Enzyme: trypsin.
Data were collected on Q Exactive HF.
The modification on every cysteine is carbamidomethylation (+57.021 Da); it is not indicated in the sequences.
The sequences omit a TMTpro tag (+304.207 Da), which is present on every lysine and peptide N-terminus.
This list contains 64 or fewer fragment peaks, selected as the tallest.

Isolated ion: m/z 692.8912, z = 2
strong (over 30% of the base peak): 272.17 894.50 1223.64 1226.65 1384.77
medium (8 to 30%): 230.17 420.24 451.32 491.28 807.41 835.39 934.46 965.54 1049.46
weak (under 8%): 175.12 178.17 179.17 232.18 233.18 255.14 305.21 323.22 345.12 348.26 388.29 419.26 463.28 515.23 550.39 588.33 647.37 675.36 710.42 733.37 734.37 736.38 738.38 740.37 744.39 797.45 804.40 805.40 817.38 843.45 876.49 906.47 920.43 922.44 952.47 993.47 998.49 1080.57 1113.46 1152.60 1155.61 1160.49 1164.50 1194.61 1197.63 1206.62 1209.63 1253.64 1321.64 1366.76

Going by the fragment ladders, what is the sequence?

The precursor, m/z 692.8912 with charge state 2+, has neutral mass 1383.768 Da.

The y series goes from the C-terminus, and its starting value is water plus a proton (19.018):
y1 451.32: +432.30 = K(+304.21)
y2 550.39: +99.07 = V
y3 710.42: +160.03 = C(+57.02)
y4 797.45: +87.03 = S
y5 894.50: +97.05 = P
y6 965.54: +71.04 = A
Gap from the last y ion to MH+: 419.24 = D with the terminal +304.21

b ladder from the N-terminus, baseline proton = 1.007:
b1 420.24: +419.23 = D with the terminal +304.21
b2 491.28: +71.04 = A
b3 588.33: +97.05 = P
b4 675.36: +87.03 = S
b5 835.39: +160.03 = C(+57.02)
b6 934.46: +99.07 = V
Delta mass, final b ion to full peptide (MH+ minus water): 432.30 = K(+304.21)

The matching sequence is DAPSCVK, which has a calculated mass of 1383.768 Da.

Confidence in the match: 0.99
Assignments: 305.21: intact tag | 345.12: int PSC | 420.24: b1+ | 451.32: y1+ | 463.28: a2+ | 491.28: b2+ | 550.39: y2+ | 588.33: b3+ | 675.36: b4+ | 710.42: y3+ | 797.45: y4+ | 817.38: b5-H2O+ | 835.39: b5+ | 876.49: y5-H2O+ | 894.50: y5+ | 906.47: a6+ | 934.46: b6+ | 965.54: y6+ | 1384.77: precursor+